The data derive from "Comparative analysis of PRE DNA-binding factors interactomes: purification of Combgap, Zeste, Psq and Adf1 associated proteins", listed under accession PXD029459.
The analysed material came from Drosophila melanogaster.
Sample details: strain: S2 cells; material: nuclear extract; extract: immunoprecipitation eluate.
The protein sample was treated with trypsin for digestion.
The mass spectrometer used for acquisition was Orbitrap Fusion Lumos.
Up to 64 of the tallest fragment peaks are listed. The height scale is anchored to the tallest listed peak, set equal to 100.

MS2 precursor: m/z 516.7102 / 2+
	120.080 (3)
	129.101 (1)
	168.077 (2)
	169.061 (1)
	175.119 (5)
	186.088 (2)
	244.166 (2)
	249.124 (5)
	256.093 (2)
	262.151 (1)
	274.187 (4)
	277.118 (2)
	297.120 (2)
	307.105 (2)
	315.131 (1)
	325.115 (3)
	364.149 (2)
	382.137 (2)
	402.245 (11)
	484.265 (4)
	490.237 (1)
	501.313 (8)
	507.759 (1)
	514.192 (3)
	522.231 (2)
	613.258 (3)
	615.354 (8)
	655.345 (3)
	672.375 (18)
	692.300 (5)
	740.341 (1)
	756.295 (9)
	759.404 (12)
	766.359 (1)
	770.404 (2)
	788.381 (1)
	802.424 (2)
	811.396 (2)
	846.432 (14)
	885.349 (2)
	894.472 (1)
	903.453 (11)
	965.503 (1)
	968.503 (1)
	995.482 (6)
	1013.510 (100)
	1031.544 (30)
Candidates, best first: {"FESM[Oxidation]SAC[Carbamidomethyl]GK": "fairly high"}
Modified residues: oxidation on M4 and carbamidomethylation on C7 | Monoisotopic mass: 1031.4052 Da | Precursor error: +0.6 ppm | Explained intensity: 10% | Bond coverage: 4 of 8 | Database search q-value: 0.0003 | Taxon: Drosophila melanogaster | Residues whose order the peaks leave open: S5-K9
Peak labels:
522.231,y5
756.295,y7
885.349,y8
277.118,b2
364.149,b3
129.101,y1-H2O
692.300,y7-CH4SO
249.124,a2
120.080,imm. F
Probably mixed in: QGSSGNVQVR, charge 2, m/z 516.27; its peaks: y1 175.119, b2 186.088, y2 274.187, y3 402.245, y4 501.313, y5 615.354, y6 672.375, y7 759.404